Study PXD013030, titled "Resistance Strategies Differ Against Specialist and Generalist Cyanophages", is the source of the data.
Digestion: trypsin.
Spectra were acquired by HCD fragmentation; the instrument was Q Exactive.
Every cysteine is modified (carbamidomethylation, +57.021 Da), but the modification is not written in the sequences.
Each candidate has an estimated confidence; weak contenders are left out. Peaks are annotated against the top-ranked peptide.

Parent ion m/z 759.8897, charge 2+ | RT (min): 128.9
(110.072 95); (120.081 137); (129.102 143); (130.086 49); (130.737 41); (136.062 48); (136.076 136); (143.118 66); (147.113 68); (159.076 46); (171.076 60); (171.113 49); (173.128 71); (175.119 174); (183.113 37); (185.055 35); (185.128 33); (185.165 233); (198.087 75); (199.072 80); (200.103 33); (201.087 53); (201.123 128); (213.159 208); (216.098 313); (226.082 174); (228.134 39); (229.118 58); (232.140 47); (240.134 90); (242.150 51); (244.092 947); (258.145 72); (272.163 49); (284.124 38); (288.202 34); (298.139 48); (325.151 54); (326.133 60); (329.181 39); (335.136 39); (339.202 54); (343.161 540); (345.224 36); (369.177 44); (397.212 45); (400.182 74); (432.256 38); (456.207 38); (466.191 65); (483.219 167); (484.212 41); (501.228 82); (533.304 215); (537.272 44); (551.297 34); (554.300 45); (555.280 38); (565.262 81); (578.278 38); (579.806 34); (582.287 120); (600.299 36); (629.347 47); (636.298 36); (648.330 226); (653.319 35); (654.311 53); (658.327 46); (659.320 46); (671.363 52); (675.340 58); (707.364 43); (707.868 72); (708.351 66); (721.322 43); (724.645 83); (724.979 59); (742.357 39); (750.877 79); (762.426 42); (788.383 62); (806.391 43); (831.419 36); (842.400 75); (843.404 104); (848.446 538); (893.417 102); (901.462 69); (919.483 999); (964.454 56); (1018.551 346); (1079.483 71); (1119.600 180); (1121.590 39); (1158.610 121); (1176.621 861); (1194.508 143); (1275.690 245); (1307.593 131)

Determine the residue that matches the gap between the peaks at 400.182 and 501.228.
The gap comes to 101.046. The residue that fits is threonine (T), residue mass 101.048.

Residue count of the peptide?
Length: 15 residues.

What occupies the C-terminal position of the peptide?
It is arginine (R).

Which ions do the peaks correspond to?
y1 +R = 175.119; y2 +I = 288.202; y3 +G = 345.224; y4 +S = 432.256; y5 +T = 533.304; y6 +D = 648.330; y8 +SI = 848.446; y9 +A = 919.483; y10 +V = 1018.551; y11 +T = 1119.600; y12 +G = 1176.621; y13 +V = 1275.690; b2 +NE = 244.092; b3 +V = 343.161; b4 +G = 400.182; b5 +T = 501.228; b6 +V = 600.299; y8-NH3 = 831.419; y11-H2O^2 = 551.297; y12-H2O = 1158.610; y12-H2O^2 = 579.806; y13-H2O^2 = 629.347; b2-H2O = 226.082; b3-H2O = 325.151; b3-NH3 = 326.133; b5-H2O = 483.219; b6-H2O = 582.287; b7-H2O = 653.319; b7-NH3 = 654.311; a2 = 216.098; VA-CO internal = 143.118; GT internal = 159.076; VA internal = 171.113; TV-CO internal = 173.128; TV-H2O internal = 183.113; TV internal = 201.123; EV internal = 229.118; VGT-H2O internal = 240.134; VGT internal = 258.145; TVA internal = 272.163; GTVA internal = 329.181

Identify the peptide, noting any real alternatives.
NEVGTVASIDTSGIR [0.99]

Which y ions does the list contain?
y1, y2, y3, y4, y5, y6, y8, y9, y10, y11, y12 and y13.

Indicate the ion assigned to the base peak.
Assignment for m/z 919.483: y9, i.e. the last 9 residues (ASIDTSGIR), charge 1+.

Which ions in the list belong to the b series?
b2, b3, b4, b5 and b6.